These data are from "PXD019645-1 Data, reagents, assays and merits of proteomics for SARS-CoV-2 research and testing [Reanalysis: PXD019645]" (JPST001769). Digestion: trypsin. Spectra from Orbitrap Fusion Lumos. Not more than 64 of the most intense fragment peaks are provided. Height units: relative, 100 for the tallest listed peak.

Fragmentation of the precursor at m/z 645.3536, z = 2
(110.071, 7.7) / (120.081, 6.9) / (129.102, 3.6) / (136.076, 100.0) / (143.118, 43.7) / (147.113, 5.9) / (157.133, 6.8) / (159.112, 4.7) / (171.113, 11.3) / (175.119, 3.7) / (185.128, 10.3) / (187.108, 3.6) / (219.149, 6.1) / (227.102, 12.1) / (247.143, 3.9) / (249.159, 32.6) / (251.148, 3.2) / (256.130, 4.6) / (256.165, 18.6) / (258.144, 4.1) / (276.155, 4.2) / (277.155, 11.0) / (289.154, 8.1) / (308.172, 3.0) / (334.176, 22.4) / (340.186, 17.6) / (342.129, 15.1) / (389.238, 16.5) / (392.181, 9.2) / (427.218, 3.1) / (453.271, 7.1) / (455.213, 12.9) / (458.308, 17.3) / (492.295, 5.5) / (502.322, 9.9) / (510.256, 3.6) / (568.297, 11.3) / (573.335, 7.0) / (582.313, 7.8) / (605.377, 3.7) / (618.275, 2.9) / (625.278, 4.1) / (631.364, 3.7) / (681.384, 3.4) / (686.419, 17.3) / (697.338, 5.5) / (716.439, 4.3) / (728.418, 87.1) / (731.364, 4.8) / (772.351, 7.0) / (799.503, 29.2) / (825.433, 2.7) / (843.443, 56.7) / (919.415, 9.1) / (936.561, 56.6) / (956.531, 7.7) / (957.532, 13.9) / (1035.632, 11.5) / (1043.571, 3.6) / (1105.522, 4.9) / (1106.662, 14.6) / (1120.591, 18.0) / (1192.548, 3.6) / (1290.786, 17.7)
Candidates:
  GIYIDPEILEK - almost certain
PTMs: none
Formula: C60H96N12O19
Theoretical neutral mass: 1288.6915 Da
Precursor mass error: +0.9 ppm
Matched intensity: 57%
Bond coverage: 9 of 10
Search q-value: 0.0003
Precursor neutral mass: 1288.693 Da
Order not shown by the fragments: G1-I2
Peaks accounted for: 129.102 -> y1-H2O, 136.076 -> imm. Y, 143.118 -> a2, 147.113 -> y1, 171.113 -> b2, 227.102 -> PE internal, 249.159 -> IY-CO internal, 258.144 -> y2-H2O, 276.155 -> y2, 277.155 -> IY internal, 334.176 -> b3, 340.186 -> PEI internal, 342.129 -> DPE internal, 389.238 -> y3, 392.181 -> YID internal, 453.271 -> PEIL internal, 455.213 -> IDPE internal, 502.322 -> y4, 582.313 -> PEILE internal, 631.364 -> y5, 728.418 -> y6, 825.433 -> y7-H2O, 843.443 -> y7, 956.531 -> y8